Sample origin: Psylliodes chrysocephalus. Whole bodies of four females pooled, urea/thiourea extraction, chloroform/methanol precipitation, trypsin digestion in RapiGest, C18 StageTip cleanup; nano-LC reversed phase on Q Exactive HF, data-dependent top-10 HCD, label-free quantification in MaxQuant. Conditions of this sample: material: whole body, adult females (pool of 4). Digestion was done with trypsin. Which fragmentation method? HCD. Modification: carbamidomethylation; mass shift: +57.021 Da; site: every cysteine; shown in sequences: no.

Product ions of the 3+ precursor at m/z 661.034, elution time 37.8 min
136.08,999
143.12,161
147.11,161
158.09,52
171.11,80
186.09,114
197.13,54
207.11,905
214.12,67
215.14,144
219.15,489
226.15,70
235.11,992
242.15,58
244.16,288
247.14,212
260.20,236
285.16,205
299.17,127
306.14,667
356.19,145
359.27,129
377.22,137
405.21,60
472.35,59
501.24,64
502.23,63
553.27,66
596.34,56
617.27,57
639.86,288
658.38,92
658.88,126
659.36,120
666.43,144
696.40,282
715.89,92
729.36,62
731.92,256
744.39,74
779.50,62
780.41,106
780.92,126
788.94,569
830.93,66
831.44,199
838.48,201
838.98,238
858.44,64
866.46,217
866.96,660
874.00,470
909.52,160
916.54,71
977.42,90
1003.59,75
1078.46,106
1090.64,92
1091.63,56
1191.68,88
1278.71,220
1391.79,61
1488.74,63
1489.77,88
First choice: YAAVNALSTSSHLGHIVLK [0.99]
PTMs: none
Formula: C89H145N25O26
Theoretical neutral mass: 1980.0793 Da
Matched intensity: 69%
Cleavages seen: 15 of 18
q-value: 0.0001
From protein: Uncharacterized protein (PSYICH_LOCUS14928, A0A9P0GMS7)
Protein positions: 384-402
Protein's organism: Psylliodes chrysocephalus
Ion assignments: 136.08 immonium Y, 143.12 int(AV-CO), 147.11 y1, 158.09 int(NA-CO), 171.11 int(AV), 186.09 int(NA), 207.11 a2, 214.12 int(VN), 235.11 b2, 242.15 int(AAV), 260.20 y2, 285.16 int(AVN), 299.17 int(NAL), 306.14 b3, 356.19 int(AAVN), 359.27 y3, 377.22 a4, 405.21 b4, 472.35 y4, 501.24 b5-H2O, 502.23 b5-NH3, 596.34 y11++, 639.86 y12++, 666.43 y6, 696.40 y13++, 731.92 y14++, 788.94 y15++, 838.48 y16++, 838.98 y16++ iso1, 874.00 y17++, 909.52 y18++, 1003.59 y9, 1090.64 y10, 1191.68 y11, 1278.71 y12, 1391.79 y13